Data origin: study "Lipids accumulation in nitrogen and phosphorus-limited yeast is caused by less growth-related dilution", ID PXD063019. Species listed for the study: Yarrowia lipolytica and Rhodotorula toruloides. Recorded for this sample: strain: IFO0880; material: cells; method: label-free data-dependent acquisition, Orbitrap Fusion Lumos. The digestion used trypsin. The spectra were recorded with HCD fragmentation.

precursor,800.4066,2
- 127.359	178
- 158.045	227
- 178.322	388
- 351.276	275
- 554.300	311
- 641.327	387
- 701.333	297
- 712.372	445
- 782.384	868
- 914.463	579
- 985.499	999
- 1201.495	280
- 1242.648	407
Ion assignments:
554.300 y6
641.327 y7 +S
712.372 y8 +A
914.463 y10 +TT
985.499 y11 +A
1242.648 y14 +GSI
Best match: ASQAGSIATTASPGGPAR (confidence 90%)
Modifications: none | Chemical formula: C65H110N22O25 | Intensity explained: 55% | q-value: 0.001 | Termini: one end was not made by the enzyme